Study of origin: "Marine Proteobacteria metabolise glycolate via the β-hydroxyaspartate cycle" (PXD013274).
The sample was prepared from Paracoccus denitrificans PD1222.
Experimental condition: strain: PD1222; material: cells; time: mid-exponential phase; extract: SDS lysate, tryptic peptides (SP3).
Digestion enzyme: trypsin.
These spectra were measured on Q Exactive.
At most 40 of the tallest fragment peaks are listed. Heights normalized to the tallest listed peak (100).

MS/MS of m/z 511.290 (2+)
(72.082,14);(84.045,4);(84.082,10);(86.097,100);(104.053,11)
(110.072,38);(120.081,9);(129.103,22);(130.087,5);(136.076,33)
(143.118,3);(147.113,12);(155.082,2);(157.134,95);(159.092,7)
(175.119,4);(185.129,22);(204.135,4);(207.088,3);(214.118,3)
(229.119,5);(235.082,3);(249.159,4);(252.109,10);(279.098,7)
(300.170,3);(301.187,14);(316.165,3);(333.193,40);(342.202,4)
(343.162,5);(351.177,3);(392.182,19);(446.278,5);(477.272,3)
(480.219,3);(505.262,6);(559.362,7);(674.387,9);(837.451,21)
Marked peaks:
- 147.113: y1
- 333.193: y2
- 446.278: y3
- 559.362: y4
- 674.387: y5
- 837.451: y6
- 185.129: b2
- 129.103: y1-H2O
- 130.087: y1-NH3
- 316.165: y2-NH3
- 157.134: a2
- 229.119: internal-DL
- 279.098: internal-YD
- 300.170: internal-IW
- 342.202: internal-DLI
- 392.182: internal-LYD
- 505.262: internal-LYDL
- 84.082: imm K-NH3
- 86.097: imm L/I
- 136.076: imm Y
- 159.092: imm W
Sequence: ALYDLIWK [99%]
Molecular formula: C51H76N10O12
Calculated monoisotopic mass: 1020.5644 Da
Matched intensity: 75%
Bonds covered: 6 of 7
Source protein: DNA topoisomerase 1 (topA, A1AZS7)
Location: 365-372
Protein's organism: Paracoccus denitrificans
Measured neutral mass: 1020.565 Da
Residues whose order the peaks leave open: A1-L2